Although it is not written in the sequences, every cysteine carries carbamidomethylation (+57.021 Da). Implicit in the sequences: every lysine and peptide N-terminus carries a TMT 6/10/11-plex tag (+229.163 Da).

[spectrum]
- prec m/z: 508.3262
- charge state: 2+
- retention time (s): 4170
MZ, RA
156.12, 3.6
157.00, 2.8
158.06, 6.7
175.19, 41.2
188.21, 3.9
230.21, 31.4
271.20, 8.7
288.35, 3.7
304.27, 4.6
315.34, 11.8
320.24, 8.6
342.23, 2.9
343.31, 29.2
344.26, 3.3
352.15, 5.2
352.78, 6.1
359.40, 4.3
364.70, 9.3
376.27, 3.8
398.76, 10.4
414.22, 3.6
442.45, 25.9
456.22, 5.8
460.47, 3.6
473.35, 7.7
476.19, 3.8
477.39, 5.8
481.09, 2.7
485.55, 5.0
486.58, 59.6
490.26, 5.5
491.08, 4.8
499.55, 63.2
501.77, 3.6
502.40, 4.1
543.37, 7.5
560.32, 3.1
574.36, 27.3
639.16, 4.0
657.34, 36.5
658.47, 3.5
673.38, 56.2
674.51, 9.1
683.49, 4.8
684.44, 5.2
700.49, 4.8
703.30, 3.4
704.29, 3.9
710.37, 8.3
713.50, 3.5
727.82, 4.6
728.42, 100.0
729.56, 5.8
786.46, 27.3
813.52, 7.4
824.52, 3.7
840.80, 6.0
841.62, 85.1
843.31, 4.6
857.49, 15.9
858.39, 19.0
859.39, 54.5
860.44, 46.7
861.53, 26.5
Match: LVTNAIR 0.99
Elemental formula: C42[13C]4H83N12[15N]O12
Monoisotopic mass: 1014.6389 Da
Source protein: Importin alpha re-exporter (PAPYR_7911, A0ABQ8UGG4)
Organism: Paratrimastix pyriformis
Stretches of unproven order: none
Ions assigned: b5 (728.42) | b6 (841.62) | prec-18^2+ (499.55) | y6 (673.38) | y1 (175.19) | b4 (657.34) | b1 (343.31) | y5 (574.36) | b2 (442.45) | a1 (315.34) | y6 13C (674.51) | y2-17 (271.20) | y4 (473.35) | b3 (543.37) | b5 13C (729.56) | a5 (700.49) | y3 (359.40) | b6-17 (824.52) | y2 (288.35) | b4 13C (658.47) | y3-17 (342.23)

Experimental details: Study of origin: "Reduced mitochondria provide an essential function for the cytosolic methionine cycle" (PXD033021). Organism: Paratrimastix pyriformis. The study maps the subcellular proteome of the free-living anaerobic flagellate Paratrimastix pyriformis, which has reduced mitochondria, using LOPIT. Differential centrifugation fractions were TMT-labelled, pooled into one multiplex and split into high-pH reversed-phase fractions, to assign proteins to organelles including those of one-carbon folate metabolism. Conditions of this sample: material: cells; tmt channels: differential centrifugation subcellular fractions (LOPIT). Enzymatic digestion was performed using trypsin. Setup: Orbitrap Fusion, CID. MS2 resolution: low (0.5 m/z tolerance).